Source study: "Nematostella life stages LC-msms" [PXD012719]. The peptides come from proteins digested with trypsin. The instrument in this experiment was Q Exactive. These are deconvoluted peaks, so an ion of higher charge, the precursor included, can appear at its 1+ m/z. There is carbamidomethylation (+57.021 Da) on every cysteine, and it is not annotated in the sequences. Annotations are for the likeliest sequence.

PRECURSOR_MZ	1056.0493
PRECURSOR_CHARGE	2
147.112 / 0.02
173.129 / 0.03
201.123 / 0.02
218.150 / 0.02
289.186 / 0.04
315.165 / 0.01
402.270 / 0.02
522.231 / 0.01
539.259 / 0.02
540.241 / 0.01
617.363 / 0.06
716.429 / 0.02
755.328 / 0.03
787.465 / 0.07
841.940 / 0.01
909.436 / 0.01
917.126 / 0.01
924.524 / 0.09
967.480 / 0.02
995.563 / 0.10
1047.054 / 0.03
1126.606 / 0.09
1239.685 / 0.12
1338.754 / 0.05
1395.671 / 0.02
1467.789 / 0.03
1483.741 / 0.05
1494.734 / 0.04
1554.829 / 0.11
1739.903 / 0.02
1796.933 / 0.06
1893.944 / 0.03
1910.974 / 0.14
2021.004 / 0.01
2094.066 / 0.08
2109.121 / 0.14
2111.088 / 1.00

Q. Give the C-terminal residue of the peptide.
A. Lysine, i.e. K.

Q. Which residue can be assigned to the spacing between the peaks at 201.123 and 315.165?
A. The difference is 114.042, which corresponds to asparagine (N), residue mass 114.043.

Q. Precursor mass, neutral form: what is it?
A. 2110.084 Da; that is (m/z − 1.00728) times 2.

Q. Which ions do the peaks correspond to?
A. y1 +K = 147.112, y2 +A = 218.150, y3 +A = 289.186, y4 +L = 402.270, y6 +SQ = 617.363, y7 +V = 716.429, y8 +A = 787.465, y9 +H = 924.524, y10 +A = 995.563, y11 +M = 1126.606, y12 +L = 1239.685, y13 +V = 1338.754, y14 +E = 1467.789, y15 +S = 1554.829, y17^2 +GA = 841.940, y18 +G = 1739.903, y19 +G = 1796.933, y20 +N = 1910.974, b2 +TV = 201.123, b3 +N = 315.165, b15 = 1395.671, b16 +V = 1494.734, b20 = 1893.944, b7-H2O = 539.259, b7-NH3 = 540.241, b9-H2O = 755.328, b11-H2O = 967.480, a2 = 173.129, p = 2111.088

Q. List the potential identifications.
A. TVNGGGASEVLMAHAVSQLAAK [very high]

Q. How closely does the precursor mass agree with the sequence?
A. From the calculated m/z, 1056.0493, an error of 0.0 ppm follows.

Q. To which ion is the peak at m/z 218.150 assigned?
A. m/z 218.150: y2, the last 2 residues (AK), charge 1+.